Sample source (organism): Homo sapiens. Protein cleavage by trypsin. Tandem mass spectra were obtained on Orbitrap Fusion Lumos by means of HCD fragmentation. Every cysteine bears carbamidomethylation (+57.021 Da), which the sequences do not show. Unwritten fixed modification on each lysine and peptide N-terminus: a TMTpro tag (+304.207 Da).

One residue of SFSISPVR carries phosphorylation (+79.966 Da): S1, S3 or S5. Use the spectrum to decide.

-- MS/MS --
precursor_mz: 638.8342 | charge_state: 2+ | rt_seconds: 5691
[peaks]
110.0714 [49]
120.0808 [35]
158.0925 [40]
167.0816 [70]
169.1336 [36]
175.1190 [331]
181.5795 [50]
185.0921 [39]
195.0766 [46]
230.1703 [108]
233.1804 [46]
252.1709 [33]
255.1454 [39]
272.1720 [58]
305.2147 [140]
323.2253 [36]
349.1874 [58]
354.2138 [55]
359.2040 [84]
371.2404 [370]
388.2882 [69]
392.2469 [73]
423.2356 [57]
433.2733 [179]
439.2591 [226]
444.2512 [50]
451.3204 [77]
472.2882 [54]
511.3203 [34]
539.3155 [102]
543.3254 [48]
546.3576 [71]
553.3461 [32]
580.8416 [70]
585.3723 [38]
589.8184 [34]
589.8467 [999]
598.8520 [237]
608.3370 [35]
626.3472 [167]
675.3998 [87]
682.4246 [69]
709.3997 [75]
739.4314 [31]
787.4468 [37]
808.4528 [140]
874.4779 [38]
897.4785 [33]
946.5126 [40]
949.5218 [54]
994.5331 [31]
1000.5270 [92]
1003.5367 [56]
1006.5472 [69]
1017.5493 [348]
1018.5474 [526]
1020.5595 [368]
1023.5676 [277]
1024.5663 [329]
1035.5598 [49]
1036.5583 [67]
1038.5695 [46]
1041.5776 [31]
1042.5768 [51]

For b3+ at 626.3472 and b4+ at 739.4314, S5 gives a match and placement on S3 gives none. Looking at b1+ at 392.2469, b2+ at 539.3155 and b3+ at 626.3472, the match is with S5, not with S1. Site assignment: S5 (SFSIS(ph)PVR).

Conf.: very strong, 99%
Fragment matches: 120.0808 imm(F), 158.0925 y1-NH3+, 175.1190 y1+, 305.2147 whole tag, 354.2138 y3-NH3+, 371.2404 y3+, 392.2469 b1+, 511.3203 a2+, 539.3155 b2+, 553.3461 y5-H3PO4+, 589.8467 parent-H3PO4++, 608.3370 b3-H2O+, 626.3472 b3+, 739.4314 b4+, 787.4468 y7-H3PO4+, 808.4528 b5-H3PO4+